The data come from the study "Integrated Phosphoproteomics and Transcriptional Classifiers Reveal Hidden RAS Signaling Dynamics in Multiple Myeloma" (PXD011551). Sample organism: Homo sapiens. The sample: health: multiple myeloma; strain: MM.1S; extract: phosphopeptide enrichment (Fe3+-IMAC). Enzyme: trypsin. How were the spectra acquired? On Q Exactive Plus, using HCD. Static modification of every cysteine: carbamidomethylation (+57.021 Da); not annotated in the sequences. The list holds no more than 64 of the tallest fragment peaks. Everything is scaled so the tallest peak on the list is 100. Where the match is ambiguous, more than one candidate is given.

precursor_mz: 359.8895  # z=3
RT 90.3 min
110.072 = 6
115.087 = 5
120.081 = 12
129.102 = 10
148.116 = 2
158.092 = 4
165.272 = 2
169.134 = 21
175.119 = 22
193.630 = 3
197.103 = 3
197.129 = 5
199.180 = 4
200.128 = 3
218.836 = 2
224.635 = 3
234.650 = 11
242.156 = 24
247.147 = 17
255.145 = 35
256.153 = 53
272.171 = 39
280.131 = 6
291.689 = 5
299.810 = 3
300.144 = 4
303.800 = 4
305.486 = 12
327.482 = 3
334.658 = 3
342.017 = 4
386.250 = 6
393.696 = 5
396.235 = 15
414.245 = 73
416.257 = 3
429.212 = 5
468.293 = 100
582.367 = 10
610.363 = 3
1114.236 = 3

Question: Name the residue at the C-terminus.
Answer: It is arginine (R).

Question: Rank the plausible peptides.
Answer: GRLSPVPVPR (prob. 99%)

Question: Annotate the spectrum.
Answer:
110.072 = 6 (?)
115.087 = 5 (?)
120.081 = 12 (?)
129.102 = 10 (?)
148.116 = 2 (?)
158.092 = 4 (y1-NH3)
165.272 = 2 (?)
169.134 = 21 (PV-CO internal)
175.119 = 22 (y1)
193.630 = 3 (?)
197.103 = 3 (b2-NH3)
197.129 = 5 (PV internal)
199.180 = 4 (?)
200.128 = 3 (?)
218.836 = 2 (?)
224.635 = 3 (?)
234.650 = 11 (y4++)
242.156 = 24 (?)
247.147 = 17 (b5-H2O++)
255.145 = 35 (y2-NH3)
256.153 = 53 (b5++)
272.171 = 39 (y2)
280.131 = 6 (?)
291.689 = 5 (?)
299.810 = 3 (?)
300.144 = 4 (?)
303.800 = 4 (?)
305.486 = 12 (?)
327.482 = 3 (?)
334.658 = 3 (?)
342.017 = 4 (?)
386.250 = 6 (a4)
393.696 = 5 (?)
396.235 = 15 (b4-H2O)
414.245 = 73 (b4)
416.257 = 3 (?)
429.212 = 5 (?)
468.293 = 100 (y4)
582.367 = 10 (a6)
610.363 = 3 (b6)
1114.236 = 3 (?)

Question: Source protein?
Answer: RNA-binding protein Raly (RALY, Q9UKM9), residues 132 to 141.

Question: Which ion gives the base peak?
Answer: Peak m/z 468.293 -> y4: the last 4 residues (PVPR), charge 1+.

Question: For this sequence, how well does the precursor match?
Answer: The error is +1.1 ppm relative to the theoretical m/z of 359.8891.

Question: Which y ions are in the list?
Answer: y1, y2 and y4.